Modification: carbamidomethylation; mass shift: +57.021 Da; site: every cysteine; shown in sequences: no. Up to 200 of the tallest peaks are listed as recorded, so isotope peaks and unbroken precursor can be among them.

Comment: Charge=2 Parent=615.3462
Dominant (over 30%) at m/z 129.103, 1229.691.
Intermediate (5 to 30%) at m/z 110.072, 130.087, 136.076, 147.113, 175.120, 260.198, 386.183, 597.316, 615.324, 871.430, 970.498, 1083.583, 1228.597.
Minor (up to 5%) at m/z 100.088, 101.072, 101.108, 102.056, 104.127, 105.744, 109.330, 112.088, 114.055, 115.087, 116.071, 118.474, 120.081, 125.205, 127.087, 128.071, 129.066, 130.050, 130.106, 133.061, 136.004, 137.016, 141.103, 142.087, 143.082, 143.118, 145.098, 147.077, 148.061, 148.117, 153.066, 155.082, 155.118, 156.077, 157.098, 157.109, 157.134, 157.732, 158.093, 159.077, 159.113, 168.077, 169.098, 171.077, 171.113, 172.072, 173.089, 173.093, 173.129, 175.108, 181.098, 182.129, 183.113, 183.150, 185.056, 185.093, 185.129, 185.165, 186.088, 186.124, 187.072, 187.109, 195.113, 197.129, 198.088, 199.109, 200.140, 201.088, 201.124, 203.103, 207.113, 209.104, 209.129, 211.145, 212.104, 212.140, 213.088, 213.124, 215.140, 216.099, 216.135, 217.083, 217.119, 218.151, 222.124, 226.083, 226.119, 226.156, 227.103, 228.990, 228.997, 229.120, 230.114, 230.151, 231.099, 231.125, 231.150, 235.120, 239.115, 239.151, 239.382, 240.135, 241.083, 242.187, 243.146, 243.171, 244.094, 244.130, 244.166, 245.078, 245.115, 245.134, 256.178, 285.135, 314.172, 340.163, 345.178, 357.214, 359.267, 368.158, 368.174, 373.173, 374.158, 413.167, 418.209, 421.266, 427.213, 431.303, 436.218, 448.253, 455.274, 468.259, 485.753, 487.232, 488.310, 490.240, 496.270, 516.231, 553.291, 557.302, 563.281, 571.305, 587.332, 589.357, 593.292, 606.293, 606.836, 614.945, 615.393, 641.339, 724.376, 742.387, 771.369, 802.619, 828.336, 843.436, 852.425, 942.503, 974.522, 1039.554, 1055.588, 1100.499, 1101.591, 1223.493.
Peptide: VRAQGETEVLK
Estimated probability: 99%
Formula: C52H92N16O18; Precursor mass error: +0.2 ppm; Share of listed intensity explained: 59%; Backbone bonds with an ion: 7 of 10; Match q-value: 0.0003; Protein: Ribosome biogenesis protein NSA2 homolog (Nsa2, Q9CR47); Protein positions: 124-134; Species: Mus musculus; Neutral mass: 1228.678 Da; Residues whose order the peaks leave open: V1-R2, A3-Q4, G5-E6
Peak labels: 1229.69 precursor+ | 129.10 y1-H2O+ | 147.11 y1+ | 871.43 b8+ | 970.50 b9+ | 260.20 y2+ | 130.09 y1-NH3+ | 1083.58 b10+ | 436.22 b8++ | 102.06 immonium E | 427.21 b8-H2O++ | 1055.59 a10+ | 942.50 a9+ | 641.34 b6+ | 242.19 y2-H2O+ | 359.27 y3+ | 239.15 b2-NH3+ | 101.07 immonium Q | 724.38 b7-H2O+ | 742.39 b7+ | 130.11 y1-H2O+ isotope | 256.18 b2+ | 485.75 b9++ | 589.36 y5+ | 606.84 precursor-NH3++ | 974.52 y9+ | 843.44 a8+ | 455.27 b4+ | 101.11 immonium K | 557.30 y10-NH3++ | 112.09 immonium R-NH3 | 148.12 y1+ isotope | 488.31 y4+ | 243.17 y2-NH3+

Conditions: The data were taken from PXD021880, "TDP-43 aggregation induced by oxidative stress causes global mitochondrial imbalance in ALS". The origin of the sample is Mus musculus. Cleaved with trypsin. The measurements were made on Q Exactive HF. Charge deconvolution was applied to those fragments whose charge was readable.